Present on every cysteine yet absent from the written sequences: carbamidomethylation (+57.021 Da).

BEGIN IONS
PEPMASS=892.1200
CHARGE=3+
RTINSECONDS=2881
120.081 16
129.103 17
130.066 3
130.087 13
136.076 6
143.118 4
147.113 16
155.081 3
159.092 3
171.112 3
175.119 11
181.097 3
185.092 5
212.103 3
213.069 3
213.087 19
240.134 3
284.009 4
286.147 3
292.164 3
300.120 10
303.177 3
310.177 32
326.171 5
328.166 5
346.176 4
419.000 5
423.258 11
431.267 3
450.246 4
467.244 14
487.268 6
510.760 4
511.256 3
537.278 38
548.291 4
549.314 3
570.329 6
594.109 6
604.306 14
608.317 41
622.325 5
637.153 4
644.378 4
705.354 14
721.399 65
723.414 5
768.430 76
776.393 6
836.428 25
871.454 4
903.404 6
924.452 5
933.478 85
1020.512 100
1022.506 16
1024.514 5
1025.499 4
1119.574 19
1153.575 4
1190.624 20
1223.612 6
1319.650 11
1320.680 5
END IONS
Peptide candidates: {"PLPADALVSAFCLEAVSPDLASFQR": "very likely, 90%"}
Modifications: only the fixed ones
Theoretical neutral mass: 2673.3472 Da
Precursor mass error: -3.4 ppm
Source protein: Phenylethanolamine N-methyltransferase (PNMT, P11086)
Species: Homo sapiens
Residues the ladder does not order: P1-L13
Peak assignments: 120.081 [imm. F], 143.118 [int AV-CO], 171.112 [int AV], 175.119 [y1], 185.092 [int SP], 213.087 [int PD], 286.147 [y2-NH3], 300.120 [int SPD], 303.177 [y2], 326.171 [int PDL], 450.246 [y3], 467.244 [y8²⁺], 510.760 [y9²⁺], 537.278 [y4], 608.317 [y5], 721.399 [y6], 836.428 [y7], 933.478 [y8], 1020.512 [y9], 1119.574 [y10], 1190.624 [y11], 1223.612 [y23-H2O²⁺], 1319.650 [y12]

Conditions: The biological material was derived from Homo sapiens. Precursors were fragmented using HCD.